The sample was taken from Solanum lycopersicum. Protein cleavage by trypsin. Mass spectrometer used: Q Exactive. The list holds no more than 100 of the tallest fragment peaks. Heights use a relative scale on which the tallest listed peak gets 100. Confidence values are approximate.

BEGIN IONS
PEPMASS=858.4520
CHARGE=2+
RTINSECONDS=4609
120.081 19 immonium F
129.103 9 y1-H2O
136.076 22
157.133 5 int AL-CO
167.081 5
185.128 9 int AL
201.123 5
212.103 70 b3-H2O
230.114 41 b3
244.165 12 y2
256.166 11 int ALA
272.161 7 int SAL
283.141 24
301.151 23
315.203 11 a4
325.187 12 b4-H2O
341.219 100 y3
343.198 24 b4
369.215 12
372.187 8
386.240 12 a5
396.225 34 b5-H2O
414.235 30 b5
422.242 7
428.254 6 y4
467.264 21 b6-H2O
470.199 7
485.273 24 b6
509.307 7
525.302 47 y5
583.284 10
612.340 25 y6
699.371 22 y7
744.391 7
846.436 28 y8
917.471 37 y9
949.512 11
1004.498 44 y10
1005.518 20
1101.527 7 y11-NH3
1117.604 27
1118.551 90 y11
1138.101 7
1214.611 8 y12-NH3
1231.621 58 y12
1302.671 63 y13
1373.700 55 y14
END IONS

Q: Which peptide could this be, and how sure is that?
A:
#1 ASALAALNSAFSSPSPPK, 99%

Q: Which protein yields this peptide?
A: HP domain-containing protein (LOC101268090, A0A3Q7GSF7), residues 760 to 777.

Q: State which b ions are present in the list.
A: b3, b4, b5 and b6.